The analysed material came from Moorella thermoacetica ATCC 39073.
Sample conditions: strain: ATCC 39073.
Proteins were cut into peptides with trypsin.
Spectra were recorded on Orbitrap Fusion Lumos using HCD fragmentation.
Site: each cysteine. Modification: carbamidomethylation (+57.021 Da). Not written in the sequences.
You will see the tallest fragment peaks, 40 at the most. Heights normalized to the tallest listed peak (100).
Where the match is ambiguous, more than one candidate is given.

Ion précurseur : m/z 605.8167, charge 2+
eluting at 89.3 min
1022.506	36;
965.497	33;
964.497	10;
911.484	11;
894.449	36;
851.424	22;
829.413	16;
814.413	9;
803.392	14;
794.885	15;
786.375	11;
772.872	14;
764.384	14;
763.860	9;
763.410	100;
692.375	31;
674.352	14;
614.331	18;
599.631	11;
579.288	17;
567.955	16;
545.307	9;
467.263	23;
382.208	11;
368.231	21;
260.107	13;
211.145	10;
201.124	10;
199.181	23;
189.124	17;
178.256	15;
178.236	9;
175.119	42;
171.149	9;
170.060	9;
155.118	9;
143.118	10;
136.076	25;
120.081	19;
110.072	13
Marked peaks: y2 (189.124), b5 (579.288), b6 (692.375), b7 (763.410), b7 2+ (382.208), b8 (894.449), b9 (1022.506), y9-NH3 (965.497), a2 (201.124), internal MQ (260.107), immonium H (110.072)
Ranked matches: {"DLVHNLAMQVA": 0.99}
Modifications: none; Molecular formula: C52H87N15O16S; Explained intensity: 42%; Backbone bonds with an ion: 5 of 10; Observed mass: 1209.619 Da; Specificity: one end was not made by the enzyme